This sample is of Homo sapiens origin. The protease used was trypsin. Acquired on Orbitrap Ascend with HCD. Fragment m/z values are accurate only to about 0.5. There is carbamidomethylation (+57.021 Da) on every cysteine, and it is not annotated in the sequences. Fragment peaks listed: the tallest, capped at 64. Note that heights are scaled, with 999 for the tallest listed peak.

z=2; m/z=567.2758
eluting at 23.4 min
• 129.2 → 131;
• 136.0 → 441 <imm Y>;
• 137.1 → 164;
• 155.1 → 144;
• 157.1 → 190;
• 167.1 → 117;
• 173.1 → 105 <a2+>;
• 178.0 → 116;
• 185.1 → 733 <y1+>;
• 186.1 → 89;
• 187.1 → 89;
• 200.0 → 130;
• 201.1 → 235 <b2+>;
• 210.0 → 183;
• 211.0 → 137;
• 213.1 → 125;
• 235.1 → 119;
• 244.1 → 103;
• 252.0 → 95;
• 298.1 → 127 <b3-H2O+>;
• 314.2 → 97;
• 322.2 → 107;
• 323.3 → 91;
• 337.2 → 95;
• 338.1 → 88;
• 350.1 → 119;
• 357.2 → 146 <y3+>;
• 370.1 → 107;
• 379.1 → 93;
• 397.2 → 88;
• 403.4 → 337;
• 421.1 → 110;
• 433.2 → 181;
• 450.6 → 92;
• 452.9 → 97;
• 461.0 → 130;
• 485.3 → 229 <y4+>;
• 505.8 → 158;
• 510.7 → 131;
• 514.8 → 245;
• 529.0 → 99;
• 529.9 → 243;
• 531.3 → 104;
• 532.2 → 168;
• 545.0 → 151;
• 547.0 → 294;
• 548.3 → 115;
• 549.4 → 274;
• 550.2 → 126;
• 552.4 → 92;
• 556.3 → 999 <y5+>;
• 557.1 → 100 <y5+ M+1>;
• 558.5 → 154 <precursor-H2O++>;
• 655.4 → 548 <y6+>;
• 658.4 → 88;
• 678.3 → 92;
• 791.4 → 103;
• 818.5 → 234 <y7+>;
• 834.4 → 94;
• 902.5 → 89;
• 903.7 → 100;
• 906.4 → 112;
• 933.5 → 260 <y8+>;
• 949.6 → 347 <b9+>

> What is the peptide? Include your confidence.
EADYVAQATR(+10.01) (99%)

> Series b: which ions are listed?
b2 and b9.

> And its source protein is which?
Heme-binding protein 1 (HEBP1, Q9NRV9), residues 141 to 150.

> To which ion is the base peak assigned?
You are looking at y5+ at m/z 556.3, which corresponds to the last 5 residues (AQATR), charge 1+.